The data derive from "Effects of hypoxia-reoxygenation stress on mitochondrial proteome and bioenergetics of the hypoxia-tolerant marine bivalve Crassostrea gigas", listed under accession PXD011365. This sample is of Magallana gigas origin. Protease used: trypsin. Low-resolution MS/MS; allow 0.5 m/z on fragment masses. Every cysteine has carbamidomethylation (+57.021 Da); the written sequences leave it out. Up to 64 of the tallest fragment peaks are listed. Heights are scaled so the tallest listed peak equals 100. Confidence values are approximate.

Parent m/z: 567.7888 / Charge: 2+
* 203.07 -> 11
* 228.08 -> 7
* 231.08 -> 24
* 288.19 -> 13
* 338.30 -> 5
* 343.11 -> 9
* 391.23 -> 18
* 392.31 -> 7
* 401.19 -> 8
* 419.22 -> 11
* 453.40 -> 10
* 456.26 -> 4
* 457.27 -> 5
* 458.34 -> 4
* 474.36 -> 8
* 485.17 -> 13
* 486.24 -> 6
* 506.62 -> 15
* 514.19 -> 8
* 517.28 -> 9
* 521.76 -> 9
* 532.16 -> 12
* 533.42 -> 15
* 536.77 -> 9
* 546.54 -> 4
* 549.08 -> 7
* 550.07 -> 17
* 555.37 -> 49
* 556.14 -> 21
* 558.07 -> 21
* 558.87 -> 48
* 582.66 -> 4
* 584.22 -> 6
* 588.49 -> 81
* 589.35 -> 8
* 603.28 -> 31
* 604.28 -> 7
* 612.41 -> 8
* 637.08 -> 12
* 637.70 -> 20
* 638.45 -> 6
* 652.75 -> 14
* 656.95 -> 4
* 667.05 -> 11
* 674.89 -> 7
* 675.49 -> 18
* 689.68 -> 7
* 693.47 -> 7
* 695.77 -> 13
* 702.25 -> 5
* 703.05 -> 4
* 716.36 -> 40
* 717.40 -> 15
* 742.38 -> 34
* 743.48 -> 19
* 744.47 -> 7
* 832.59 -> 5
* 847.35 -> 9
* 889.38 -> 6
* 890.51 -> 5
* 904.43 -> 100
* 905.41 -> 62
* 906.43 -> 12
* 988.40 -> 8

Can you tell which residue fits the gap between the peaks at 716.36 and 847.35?
The gap is 130.99, which matches methionine (M), residue mass 131.04.

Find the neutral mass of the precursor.
Neutral mass: 1133.563 Da; formula: (m/z − 1.00728) × 2.

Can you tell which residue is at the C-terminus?
The residue is lysine (K).

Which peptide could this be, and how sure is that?
TEGMIEDLVK (prob. 0.99)

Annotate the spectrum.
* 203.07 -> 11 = a2
* 228.08 -> 7 = y2-H2O
* 231.08 -> 24 = b2
* 288.19 -> 13 = b3
* 338.30 -> 5 = unassigned
* 343.11 -> 9 = unassigned
* 391.23 -> 18 = unassigned
* 392.31 -> 7 = unassigned
* 401.19 -> 8 = b4-H2O
* 419.22 -> 11 = b4
* 453.40 -> 10 = unassigned
* 456.26 -> 4 = y4-H2O
* 457.27 -> 5 = y4-NH3
* 458.34 -> 4 = unassigned
* 474.36 -> 8 = y4
* 485.17 -> 13 = unassigned
* 486.24 -> 6 = unassigned
* 506.62 -> 15 = unassigned
* 514.19 -> 8 = b5-H2O
* 517.28 -> 9 = y9++
* 521.76 -> 9 = unassigned
* 532.16 -> 12 = b5
* 533.42 -> 15 = unassigned
* 536.77 -> 9 = unassigned
* 546.54 -> 4 = unassigned
* 549.08 -> 7 = unassigned
* 550.07 -> 17 = unassigned
* 555.37 -> 49 = unassigned
* 556.14 -> 21 = unassigned
* 558.07 -> 21 = unassigned
* 558.87 -> 48 = p-H2O++
* 582.66 -> 4 = unassigned
* 584.22 -> 6 = unassigned
* 588.49 -> 81 = unassigned
* 589.35 -> 8 = unassigned
* 603.28 -> 31 = y5
* 604.28 -> 7 = y5 13C
* 612.41 -> 8 = unassigned
* 637.08 -> 12 = unassigned
* 637.70 -> 20 = unassigned
* 638.45 -> 6 = unassigned
* 652.75 -> 14 = unassigned
* 656.95 -> 4 = unassigned
* 667.05 -> 11 = unassigned
* 674.89 -> 7 = unassigned
* 675.49 -> 18 = unassigned
* 689.68 -> 7 = unassigned
* 693.47 -> 7 = unassigned
* 695.77 -> 13 = unassigned
* 702.25 -> 5 = unassigned
* 703.05 -> 4 = unassigned
* 716.36 -> 40 = y6
* 717.40 -> 15 = y6 13C
* 742.38 -> 34 = unassigned
* 743.48 -> 19 = unassigned
* 744.47 -> 7 = unassigned
* 832.59 -> 5 = unassigned
* 847.35 -> 9 = y7
* 889.38 -> 6 = b8
* 890.51 -> 5 = unassigned
* 904.43 -> 100 = y8
* 905.41 -> 62 = y8 13C
* 906.43 -> 12 = unassigned
* 988.40 -> 8 = b9

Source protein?
Armadillo repeat-containing protein 4 (CGI_10010784, K1PQZ3), residues 701 to 710 (not unique: other genes encoding it, 4).

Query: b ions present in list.
b2, b3, b4, b5, b8 and b9.

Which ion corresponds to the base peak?
The peak at m/z 904.43 is assigned to y8, which represents the last 8 residues (GMIEDLVK), charge 1+.

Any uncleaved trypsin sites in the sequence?
Zero.